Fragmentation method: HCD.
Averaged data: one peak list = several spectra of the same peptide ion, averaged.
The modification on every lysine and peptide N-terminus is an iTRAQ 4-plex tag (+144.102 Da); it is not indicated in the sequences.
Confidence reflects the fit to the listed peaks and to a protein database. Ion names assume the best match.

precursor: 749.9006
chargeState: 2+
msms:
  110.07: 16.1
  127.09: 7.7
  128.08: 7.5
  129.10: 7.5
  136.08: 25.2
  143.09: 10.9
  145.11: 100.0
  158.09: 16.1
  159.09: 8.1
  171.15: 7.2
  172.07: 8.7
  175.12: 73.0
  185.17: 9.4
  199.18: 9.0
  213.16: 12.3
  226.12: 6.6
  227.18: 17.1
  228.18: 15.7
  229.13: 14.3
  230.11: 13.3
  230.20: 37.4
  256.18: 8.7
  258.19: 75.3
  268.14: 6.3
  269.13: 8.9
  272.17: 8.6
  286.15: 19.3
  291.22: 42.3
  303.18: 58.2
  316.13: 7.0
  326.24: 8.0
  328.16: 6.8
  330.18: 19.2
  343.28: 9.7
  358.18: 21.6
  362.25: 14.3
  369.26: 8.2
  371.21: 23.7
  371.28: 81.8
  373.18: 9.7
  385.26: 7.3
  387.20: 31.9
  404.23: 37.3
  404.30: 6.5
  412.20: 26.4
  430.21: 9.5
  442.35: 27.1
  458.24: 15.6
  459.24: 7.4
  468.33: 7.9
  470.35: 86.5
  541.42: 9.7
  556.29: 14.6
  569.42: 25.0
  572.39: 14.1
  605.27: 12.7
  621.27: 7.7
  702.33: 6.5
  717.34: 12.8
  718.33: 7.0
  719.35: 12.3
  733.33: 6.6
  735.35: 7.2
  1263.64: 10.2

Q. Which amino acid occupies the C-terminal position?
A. Residue: arginine (R).

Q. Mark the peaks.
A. y1+ (175.12); y2+ (303.18); y3+ (404.23); b1+ (258.19); b2+ (371.28); b3+ (470.35); b4+ (569.42); y1-NH3+ (158.09); y2-NH3+ (286.15); y3-NH3+ (387.20); a1+ (230.20); a2+ (343.28); a3+ (442.35); a4+ (541.42); internal-LV-CO (185.17); internal-LV (213.16); internal-TQ (230.11); imm. Y (136.08); whole tag (145.11)

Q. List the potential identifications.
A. LLVVY[Phospho]PWTQR, probability 0.85 / LLVVYPWT[Phospho]QR, probability 0.10
These differ only in where the modification sits.

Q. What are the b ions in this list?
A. b1, b2, b3 and b4.

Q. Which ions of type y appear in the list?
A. y1, y2 and y3.

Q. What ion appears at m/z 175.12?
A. The peak at m/z 175.12 is the ion y1+, which here means the last residue (R), charge 1+.